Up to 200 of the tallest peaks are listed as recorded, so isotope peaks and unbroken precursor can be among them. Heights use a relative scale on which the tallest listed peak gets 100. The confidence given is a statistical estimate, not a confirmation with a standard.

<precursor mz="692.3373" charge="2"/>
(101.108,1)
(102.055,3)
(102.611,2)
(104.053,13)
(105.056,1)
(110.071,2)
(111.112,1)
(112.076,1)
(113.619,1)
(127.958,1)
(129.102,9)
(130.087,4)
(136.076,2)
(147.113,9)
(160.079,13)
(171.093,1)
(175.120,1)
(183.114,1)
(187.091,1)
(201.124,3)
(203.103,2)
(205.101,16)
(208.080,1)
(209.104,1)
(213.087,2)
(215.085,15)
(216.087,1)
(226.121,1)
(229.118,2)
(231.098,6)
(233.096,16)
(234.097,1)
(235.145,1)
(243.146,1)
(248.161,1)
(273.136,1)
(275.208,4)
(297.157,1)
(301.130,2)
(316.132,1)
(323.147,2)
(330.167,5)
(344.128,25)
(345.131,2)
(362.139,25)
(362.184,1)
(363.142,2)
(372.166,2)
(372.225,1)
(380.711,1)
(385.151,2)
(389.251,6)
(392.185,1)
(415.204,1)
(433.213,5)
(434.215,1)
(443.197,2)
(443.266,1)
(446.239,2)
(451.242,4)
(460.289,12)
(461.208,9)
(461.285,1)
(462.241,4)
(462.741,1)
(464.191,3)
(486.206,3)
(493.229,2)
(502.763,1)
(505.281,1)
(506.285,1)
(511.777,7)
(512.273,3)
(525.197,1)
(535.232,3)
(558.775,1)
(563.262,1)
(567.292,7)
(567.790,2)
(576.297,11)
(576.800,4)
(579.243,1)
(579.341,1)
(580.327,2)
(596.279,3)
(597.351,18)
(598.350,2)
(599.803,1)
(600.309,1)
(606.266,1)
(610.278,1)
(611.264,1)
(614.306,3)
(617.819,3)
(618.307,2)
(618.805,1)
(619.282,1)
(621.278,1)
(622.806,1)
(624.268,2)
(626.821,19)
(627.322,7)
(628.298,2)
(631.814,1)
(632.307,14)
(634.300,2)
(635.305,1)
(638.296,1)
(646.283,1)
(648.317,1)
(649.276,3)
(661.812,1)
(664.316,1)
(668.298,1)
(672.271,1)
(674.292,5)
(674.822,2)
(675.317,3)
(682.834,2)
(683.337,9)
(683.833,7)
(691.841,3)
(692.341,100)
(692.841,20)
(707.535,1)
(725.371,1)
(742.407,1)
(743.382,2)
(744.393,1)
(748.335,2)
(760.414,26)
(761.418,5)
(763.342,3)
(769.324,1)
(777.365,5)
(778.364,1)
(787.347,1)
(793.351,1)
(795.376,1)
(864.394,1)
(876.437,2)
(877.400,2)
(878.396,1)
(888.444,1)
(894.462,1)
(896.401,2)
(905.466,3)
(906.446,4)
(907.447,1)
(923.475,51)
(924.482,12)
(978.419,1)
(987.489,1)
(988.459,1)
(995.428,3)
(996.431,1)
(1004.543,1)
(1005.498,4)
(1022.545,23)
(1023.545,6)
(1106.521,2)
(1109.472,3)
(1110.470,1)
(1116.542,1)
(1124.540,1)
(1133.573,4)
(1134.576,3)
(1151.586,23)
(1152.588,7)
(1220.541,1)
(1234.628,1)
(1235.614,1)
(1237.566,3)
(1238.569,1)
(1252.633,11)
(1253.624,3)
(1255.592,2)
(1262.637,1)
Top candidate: MTEVYYHANKK
Chance of being right: 90%
Modifications: none
Formula: C62H94N16O18S
Theoretical neutral mass: 1382.6653 Da
Share of listed intensity explained: 83%
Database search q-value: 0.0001
Species: Methanococcus maripaludis
Measured neutral mass: 1382.660 Da
Ion assignments: y1 at 147.113 | y2 at 275.208 | y3 at 389.251 | y4 at 460.289 | y5 at 597.351 | y6 at 760.414 | y6^2+ at 380.711 | y7 at 923.475 | y7^2+ at 462.241 | y8 at 1022.545 | y8^2+ at 511.777 | y9 at 1151.586 | y9^2+ at 576.297 | y10 at 1252.633 | y10^2+ at 626.821 | b2 at 233.096 | b3 at 362.139 | b4 at 461.208 | b5 at 624.268 | b8 at 995.428 | b9 at 1109.472 | b10 at 1237.566 | b10^2+ at 619.282 | y1-H2O at 129.102 | y1-NH3 at 130.087 | y3-NH3 at 372.225 | y4-NH3 at 443.266 | y5-NH3 at 580.327 | y6-NH3 at 743.382 | y7-NH3 at 906.446 | y9-H2O at 1133.573 | y9-H2O^2+ at 567.292 | y10-H2O at 1234.628 | y10-NH3 at 1235.614 | y10-H2O^2+ at 617.819 | y10-NH3^2+ at 618.307 | b2-H2O at 215.085 | b3-H2O at 344.128 | b4-H2O at 443.197 | b5-H2O at 606.266 | b6-H2O at 769.324 | b10-NH3 at 1220.541 | b10-H2O^2+ at 610.278 | a2 at 205.101 | a4 at 433.213 | a5 at 596.279 | precursor-H2O^2+ at 683.337 | precursor^2+ at 692.341 | int. EV-CO at 201.124 | int. TE-CO at 203.103 | int. HA at 209.104 | int. TE-H2O at 213.087 | int. EV at 229.118 | int. TE at 231.098 | int. NK at 243.146 | int. YH-CO at 273.136 | int. YH at 301.130 | int. HAN at 323.147 | int. TEV at 330.167 | int. YHA at 372.166 | int. EVY at 392.185 | int. HANK at 451.242 | int. YYH at 464.191 | int. TEVY at 493.229 | int. YYHA at 535.232 | int. VYYH at 563.262 | imm(K) at 101.108 | imm(E) at 102.055 | imm(M) at 104.053 | imm(H) at 110.071 | imm(Y) at 136.076 | imm(M) isotope at 105.056 | b2-H2O isotope at 216.087 | b2 isotope at 234.097 | b3-H2O isotope at 345.131 | b3 isotope at 363.142 | a4 isotope at 434.215 | y7^2+ isotope at 462.741 | y8^2+ isotope at 512.273 | y9-H2O^2+ isotope at 567.790 | y9^2+ isotope at 576.800 | y5 isotope at 598.350 | y10-NH3^2+ isotope at 618.805 | y10^2+ isotope at 627.322 | precursor-H2O^2+ isotope at 683.833 | precursor^2+ isotope at 692.841 | y6 isotope at 761.418 | y7-NH3 isotope at 907.447 | y7 isotope at 924.482 | b8 isotope at 996.431 | y8 isotope at 1023.545 | b9 isotope at 1110.470 | y9-H2O isotope at 1134.576 | y9 isotope at 1152.588 | b10 isotope at 1238.569

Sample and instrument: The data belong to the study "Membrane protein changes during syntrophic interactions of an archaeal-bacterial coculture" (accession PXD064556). Species in the dataset: Nitratidesulfovibrio vulgaris str. Hildenborough and Methanococcus maripaludis S2. Experimental condition: treatment: monoculture; material: whole cells; medium: CCMA medium, anaerobic, 37 °C; time: stationary phase. The digestion used trypsin. Instrument and fragmentation method: Orbitrap Exploris 480, HCD.